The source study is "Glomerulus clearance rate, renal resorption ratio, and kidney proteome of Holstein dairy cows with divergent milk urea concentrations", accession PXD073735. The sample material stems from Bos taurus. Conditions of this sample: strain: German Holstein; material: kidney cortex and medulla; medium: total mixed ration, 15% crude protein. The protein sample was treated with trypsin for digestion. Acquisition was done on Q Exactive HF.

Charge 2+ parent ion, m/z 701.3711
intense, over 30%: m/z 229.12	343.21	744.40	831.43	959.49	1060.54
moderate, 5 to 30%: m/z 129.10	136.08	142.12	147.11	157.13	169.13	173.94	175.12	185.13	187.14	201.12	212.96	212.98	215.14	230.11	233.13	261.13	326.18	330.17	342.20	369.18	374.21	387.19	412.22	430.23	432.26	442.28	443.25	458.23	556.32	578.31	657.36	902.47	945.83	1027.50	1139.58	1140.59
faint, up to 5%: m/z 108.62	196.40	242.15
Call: LDLTGASSTNVPAR (99%)
PTMs: none; Theoretical neutral mass: 1400.7260 Da; Precursor mass error: +1.2 ppm; Intensity explained: 73%; Bond coverage: 11 of 13; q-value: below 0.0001; Protein: Heat shock 70 kDa protein 12A (HSPA12A, A0AAA9RXG1); Measured neutral mass: 1400.728 Da; Order not shown by the fragments: L1-D2, P12-A13
Matched peaks: 175.12: y1 +R, 343.21: y3 +PA, 442.28: y4 +V, 556.32: y5 +N, 657.36: y6 +T, 744.40: y7 +S, 831.43: y8 +S, 902.47: y9 +A, 959.49: y10 +G, 1060.54: y11 +T, 229.12: b2 +LD, 342.20: b3 +L, 443.25: b4 +T, 326.18: y3-NH3, 578.31: y12-H2O²⁺, 201.12: a2, 187.14: internal LT-CO, 215.14: internal LT, 230.11: internal TGA, 330.17: internal DLT, 387.19: internal DLTG